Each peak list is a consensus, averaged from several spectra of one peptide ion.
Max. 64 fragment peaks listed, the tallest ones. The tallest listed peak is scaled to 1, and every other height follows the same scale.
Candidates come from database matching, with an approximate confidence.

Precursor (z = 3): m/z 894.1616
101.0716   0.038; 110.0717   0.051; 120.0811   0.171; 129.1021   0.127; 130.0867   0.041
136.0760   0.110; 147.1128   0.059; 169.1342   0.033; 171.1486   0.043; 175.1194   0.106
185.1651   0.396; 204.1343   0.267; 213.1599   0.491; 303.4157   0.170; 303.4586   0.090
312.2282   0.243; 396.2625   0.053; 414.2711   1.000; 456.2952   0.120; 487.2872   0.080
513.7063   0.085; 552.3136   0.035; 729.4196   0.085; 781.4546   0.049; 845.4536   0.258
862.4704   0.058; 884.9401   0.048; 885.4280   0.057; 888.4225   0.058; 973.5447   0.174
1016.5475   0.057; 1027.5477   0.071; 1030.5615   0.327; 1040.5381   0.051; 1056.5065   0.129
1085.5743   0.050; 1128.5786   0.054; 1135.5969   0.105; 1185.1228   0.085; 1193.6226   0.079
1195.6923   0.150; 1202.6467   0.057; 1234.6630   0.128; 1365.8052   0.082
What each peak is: 101.0716 immonium Q; 129.1021 y1-H2O; 130.0867 y1-NH3; 147.1128 y1; 185.1651 a2; 204.1343 y2; 213.1599 b2; 312.2282 b3; 396.2625 y4-H2O; 414.2711 y4; 781.4546 y9-CH4SO; 845.4536 y9; 1027.5477 y21++; 1040.5381 b21-NH3++; 1135.5969 y23++; 1185.1228 y24++; 1234.6630 y25++; 1365.8052 b13
Potential peptides:
1) VIVVTDGERILGLGDQGIGGM(ox)GIPIGK (prob. 0.90)
Modified residues: oxidation on M21 | Matched intensity: 59% | Protein's organism: Escherichia coli

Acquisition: Taxonomy: Escherichia coli. MS2 fragmentation method: HCD.